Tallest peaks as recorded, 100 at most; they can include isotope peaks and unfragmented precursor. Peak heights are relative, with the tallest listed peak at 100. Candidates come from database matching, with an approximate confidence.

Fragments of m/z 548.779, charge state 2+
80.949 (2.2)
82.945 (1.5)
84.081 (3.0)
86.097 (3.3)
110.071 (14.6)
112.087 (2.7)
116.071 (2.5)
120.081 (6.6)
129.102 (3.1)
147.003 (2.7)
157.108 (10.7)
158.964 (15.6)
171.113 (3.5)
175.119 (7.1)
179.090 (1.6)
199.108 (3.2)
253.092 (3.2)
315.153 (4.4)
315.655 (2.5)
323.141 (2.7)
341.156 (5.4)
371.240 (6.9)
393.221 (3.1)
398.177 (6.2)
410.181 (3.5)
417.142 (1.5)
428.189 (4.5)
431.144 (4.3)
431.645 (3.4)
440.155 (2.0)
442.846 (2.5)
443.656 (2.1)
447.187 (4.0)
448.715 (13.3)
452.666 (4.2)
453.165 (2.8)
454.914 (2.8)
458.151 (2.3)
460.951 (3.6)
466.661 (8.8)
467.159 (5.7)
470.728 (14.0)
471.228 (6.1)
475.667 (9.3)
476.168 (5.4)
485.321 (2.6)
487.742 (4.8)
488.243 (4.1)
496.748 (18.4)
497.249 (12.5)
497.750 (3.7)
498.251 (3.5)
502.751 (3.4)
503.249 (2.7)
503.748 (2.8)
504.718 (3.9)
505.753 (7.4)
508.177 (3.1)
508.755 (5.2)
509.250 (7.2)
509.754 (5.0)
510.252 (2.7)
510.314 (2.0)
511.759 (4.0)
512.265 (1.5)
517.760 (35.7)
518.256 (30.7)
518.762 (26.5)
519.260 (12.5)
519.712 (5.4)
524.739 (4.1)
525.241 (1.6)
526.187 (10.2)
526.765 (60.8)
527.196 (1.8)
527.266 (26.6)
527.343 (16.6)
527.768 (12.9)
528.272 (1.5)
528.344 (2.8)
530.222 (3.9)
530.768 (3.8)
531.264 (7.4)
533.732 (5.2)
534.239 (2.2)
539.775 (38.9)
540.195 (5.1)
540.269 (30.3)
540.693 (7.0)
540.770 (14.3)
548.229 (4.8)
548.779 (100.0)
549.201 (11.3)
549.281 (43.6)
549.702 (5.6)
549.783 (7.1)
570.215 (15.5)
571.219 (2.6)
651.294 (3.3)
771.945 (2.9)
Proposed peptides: unidentified

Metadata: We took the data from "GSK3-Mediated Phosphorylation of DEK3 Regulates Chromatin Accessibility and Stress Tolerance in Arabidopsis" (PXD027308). Species: Arabidopsis thaliana. Recorded for this sample: material: seedling nuclei; time: 10 days old; genotype: DEK3-GFP wild type; treatment: GFP immunoprecipitation; extract: anti-GFP pull-down of cross-linked nuclear extract. Digestion of the proteins employed trypsin. Fragment spectra were generated by HCD and measured on Q Exactive.